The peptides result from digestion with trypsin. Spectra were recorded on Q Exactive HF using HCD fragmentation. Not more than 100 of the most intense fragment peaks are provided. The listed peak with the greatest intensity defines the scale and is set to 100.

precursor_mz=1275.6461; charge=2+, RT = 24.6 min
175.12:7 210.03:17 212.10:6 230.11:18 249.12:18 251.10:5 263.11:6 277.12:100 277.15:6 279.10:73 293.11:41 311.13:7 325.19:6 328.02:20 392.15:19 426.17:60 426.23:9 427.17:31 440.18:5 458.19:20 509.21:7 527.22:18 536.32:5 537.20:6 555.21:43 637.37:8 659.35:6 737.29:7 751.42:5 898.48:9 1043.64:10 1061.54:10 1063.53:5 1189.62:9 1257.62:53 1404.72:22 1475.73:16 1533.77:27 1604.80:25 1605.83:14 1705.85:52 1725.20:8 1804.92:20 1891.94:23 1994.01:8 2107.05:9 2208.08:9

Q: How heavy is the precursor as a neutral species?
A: M = (m/z − 1.00728) × 2 = 2549.278 Da.

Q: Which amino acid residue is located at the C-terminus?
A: Arginine [R].

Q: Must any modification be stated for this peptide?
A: No reportable modification.

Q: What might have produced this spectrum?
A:
#1 AASLTNTSVTAEKSQYFNTFTLR (99%)

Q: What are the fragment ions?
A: 175.12 = y1 | 212.10 = b3-H2O | 230.11 = b3 | 325.19 = b4-H2O | 426.23 = b5-H2O | 536.32 = y4 | 637.37 = y5 | 659.35 = b7 | 751.42 = y6 | 898.48 = y7 | 1061.54 = y8 | 1189.62 = y9 | 1257.62 = b13-NH3 | 1404.72 = y11 | 1533.77 = y12 | 1604.80 = y13 | 1705.85 = y14 | 1804.92 = y15 | 1891.94 = y16 | 2107.05 = y18 | 2208.08 = y19

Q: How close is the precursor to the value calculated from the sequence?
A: m/z (calc) = 1275.6454; error = +0.6 ppm.

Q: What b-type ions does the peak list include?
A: b3 and b7.